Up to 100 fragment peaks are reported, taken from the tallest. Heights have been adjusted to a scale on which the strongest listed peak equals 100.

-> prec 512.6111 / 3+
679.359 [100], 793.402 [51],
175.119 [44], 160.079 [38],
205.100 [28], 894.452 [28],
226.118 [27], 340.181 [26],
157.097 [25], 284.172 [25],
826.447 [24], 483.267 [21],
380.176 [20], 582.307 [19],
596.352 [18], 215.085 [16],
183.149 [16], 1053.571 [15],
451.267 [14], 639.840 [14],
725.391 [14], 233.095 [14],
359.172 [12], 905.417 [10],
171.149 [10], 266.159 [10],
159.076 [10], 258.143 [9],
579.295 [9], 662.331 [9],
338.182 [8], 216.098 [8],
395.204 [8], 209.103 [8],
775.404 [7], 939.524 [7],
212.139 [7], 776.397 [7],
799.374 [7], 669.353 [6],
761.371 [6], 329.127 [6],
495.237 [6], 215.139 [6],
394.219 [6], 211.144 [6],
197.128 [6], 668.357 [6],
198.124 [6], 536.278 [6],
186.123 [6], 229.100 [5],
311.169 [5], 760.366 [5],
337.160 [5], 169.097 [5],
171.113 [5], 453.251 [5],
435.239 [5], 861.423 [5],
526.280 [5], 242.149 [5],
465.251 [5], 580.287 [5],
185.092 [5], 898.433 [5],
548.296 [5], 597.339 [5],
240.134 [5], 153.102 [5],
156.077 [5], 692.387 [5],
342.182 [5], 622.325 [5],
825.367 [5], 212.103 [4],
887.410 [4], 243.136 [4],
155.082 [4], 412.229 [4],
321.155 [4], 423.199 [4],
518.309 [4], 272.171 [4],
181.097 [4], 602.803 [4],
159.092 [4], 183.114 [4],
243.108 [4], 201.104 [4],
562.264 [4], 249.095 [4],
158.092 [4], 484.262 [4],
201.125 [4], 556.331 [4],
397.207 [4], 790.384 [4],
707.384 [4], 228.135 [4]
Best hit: VGTPQNLTELAQHK, firm
Mods: none
Elemental formula: C66H110N20O22
Monoisotopic mass: 1534.8104 Da
Precursor mass error: +0.7 ppm
Explained intensity: 24%
Bond coverage: 9 of 13
Organism: Cupriavidus metallidurans
Observed mass: 1534.811 Da
Stretches of unproven order: V1-G2, P4-N6, H13-K14
Fragment annotation: 157.097 b(2) | 240.134 b(3)-H2O | 258.143 b(3) | 266.159 y(2)-H2O | 284.172 y(2) | 337.160 internal AQH | 394.219 y(3)-H2O | 395.204 y(3)-NH3 | 412.229 y(3) | 465.251 b(5)-H2O | 483.267 y(4) | 579.295 b(6)-H2O | 582.307 y(10)-H2O++ | 596.352 y(5) | 639.840 y(11)++ | 707.384 y(6)-H2O | 725.391 y(6) | 826.447 y(7) | 939.524 y(8) | 1053.571 b(10)
Likely co-fragmented peptide: MTNPMLYR/2 at m/z 513.25, with 175.119 y(1) | 233.095 b(2) | 338.182 y(2) | 451.267 y(3) | 679.359 y(5) | 793.402 y(6) | 894.452 y(7)

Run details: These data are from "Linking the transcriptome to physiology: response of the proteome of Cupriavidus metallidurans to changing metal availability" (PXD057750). Taxonomy: Cupriavidus metallidurans CH34. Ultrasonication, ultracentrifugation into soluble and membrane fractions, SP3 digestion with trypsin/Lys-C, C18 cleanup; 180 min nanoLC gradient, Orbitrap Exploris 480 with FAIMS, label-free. The digestion used trypsin. Measured on Orbitrap Exploris 480 (HCD).